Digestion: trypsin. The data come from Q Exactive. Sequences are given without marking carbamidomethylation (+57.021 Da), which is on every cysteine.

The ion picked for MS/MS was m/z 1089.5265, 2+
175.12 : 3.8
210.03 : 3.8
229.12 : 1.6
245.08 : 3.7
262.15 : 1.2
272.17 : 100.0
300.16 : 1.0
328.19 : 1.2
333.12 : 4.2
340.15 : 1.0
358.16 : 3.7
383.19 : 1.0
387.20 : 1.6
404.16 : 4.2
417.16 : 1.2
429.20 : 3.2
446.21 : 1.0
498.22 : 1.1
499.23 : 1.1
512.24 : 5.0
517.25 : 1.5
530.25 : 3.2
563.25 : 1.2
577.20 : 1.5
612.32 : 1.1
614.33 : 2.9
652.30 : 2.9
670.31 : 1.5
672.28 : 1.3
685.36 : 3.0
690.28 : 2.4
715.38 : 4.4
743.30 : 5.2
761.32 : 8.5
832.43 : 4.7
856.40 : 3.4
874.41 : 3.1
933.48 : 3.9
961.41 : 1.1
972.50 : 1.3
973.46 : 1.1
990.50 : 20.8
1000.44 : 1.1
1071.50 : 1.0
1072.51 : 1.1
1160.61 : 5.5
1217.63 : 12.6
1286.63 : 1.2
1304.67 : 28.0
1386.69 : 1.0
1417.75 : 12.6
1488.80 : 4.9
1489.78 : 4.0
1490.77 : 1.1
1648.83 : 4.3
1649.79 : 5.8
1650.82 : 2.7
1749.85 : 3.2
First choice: EDIATCAISGAVGTFANIDPR
Estimated confidence: confident
Mods: only the fixed ones; Molecular formula: C92H148N26O33S; Monoisotopic mass: 2177.0423 Da; Precursor mass error: -1.8 ppm; Explained intensity: 86%; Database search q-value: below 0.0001; Neutral mass: 2177.038 Da; Residues the ladder does not order: E1-D2, A11-V12, N17-I18
Interpreted peaks: {"175.12": "y1", "229.12": "int. DI", "245.08": "b2", "272.17": "y2", "300.16": "int. DIA", "333.12": "int. ATC", "340.15": "b3-H2O", "358.16": "b3", "387.20": "y3", "404.16": "int. ATCA", "429.20": "b4", "446.21": "int. IATC", "512.24": "b5-H2O", "530.25": "b5", "614.33": "y5", "672.28": "b6-H2O", "685.36": "y6", "690.28": "b6", "743.30": "b7-H2O", "761.32": "b7", "832.43": "y7", "856.40": "b8-H2O", "874.41": "b8", "933.48": "y8", "972.50": "y9-H2O", "990.50": "y9", "1000.44": "b10-H2O", "1160.61": "y11", "1217.63": "y12", "1304.67": "y13", "1417.75": "y14", "1488.80": "y15", "1648.83": "y16", "1749.85": "y17"}